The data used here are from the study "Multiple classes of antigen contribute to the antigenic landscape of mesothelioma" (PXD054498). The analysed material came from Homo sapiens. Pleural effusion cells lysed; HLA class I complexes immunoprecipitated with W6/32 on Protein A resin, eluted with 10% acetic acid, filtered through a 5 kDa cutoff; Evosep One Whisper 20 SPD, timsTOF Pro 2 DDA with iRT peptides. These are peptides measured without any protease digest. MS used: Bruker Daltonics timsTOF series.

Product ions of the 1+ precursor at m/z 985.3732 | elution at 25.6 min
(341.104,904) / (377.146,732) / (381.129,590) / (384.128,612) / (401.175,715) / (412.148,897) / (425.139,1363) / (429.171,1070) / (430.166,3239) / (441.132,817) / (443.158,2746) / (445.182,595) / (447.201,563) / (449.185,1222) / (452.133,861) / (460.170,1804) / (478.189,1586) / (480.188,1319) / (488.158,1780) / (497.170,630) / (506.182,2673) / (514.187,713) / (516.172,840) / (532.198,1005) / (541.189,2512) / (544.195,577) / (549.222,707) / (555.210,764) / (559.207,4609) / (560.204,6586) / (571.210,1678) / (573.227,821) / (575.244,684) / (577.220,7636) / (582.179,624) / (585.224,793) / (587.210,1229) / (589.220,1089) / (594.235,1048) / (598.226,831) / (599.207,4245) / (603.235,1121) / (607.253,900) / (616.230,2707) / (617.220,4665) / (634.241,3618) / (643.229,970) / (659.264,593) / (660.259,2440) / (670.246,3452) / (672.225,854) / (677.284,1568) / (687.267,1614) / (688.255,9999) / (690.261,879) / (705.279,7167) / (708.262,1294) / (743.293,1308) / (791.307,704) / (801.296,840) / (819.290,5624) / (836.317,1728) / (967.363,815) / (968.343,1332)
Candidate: EFDNAGAMM
Match probability: 0.99
Formula: C40H60N10O15S2 | Theoretical neutral mass: 984.3681 Da | Matched intensity: 50% | Measured neutral mass: 984.366 Da | Order taken from the database: E1-D3
Fragment assignments: [(688.255, "b7-NH3"), (577.220, "b5"), (705.279, "b7"), (819.290, "b8-NH3"), (617.220, "b6-NH3"), (559.207, "b5-H2O"), (634.241, "b6"), (616.230, "b6-H2O"), (506.182, "b4"), (836.317, "b8"), (687.267, "b7-H2O"), (478.189, "a4"), (677.284, "a7"), (968.343, "parent-NH3"), (480.188, "y5"), (594.235, "y6"), (967.363, "parent-H2O"), (377.146, "int. FDN"), (549.222, "a5")]